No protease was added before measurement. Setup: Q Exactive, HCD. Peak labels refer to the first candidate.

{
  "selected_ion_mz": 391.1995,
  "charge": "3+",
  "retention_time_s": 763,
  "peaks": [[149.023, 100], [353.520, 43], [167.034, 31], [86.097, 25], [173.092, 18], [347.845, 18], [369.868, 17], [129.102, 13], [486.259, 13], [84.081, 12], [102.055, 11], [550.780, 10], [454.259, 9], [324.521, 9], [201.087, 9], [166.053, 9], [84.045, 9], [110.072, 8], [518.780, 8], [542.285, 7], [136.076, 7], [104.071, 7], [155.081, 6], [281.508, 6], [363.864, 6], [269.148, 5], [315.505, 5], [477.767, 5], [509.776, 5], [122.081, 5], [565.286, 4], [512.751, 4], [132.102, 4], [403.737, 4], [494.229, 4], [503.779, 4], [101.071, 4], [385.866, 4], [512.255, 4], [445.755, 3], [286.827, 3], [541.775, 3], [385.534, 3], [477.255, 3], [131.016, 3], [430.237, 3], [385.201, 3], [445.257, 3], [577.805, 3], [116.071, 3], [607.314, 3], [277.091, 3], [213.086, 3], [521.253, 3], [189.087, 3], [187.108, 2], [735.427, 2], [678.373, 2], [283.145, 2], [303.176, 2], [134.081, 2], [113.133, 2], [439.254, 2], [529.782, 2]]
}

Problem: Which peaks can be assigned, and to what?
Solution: 166.053: y(1) +M[Oxidation], 494.229: y(4) +KAE, 607.314: y(5) +I, 486.259: y(8) 2+ +ARH, 550.780: y(9) 2+ +E, 201.087: b(2) +AE, 565.286: b(5) +ARH, 283.145: b(5) 2+, 678.373: b(6) +I, 403.737: b(7) 2+ +K, 439.254: b(8) 2+ +A, 503.779: b(9) 2+ +E, 454.259: y(8)-CH4SO 2+, 477.255: y(8)-H2O 2+, 518.780: y(9)-CH4SO 2+, 541.775: y(9)-H2O 2+, 173.092: a(2), 369.868: precursor-CH4SO 3+, 385.201: precursor-H2O 3+, 84.045: imm. E-H2O, 84.081: imm. K-NH3, 86.097: imm. L/I, 102.055: imm. E, 110.072: imm. H, 385.534: precursor-H2O 3+ isotope, 385.866: precursor-H2O 3+ 2nd isotope

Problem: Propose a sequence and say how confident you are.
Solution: AEARHIKAEM[Oxidation]
Match probability: 0.90

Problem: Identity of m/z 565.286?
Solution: Ion: b(5). m/z: 565.286. Corresponds to the first 5 residues (AEARH), charge 1+.

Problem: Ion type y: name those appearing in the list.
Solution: y1, y4, y5, y8 and y9.

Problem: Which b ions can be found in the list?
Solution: b2, b5, b6, b7, b8 and b9.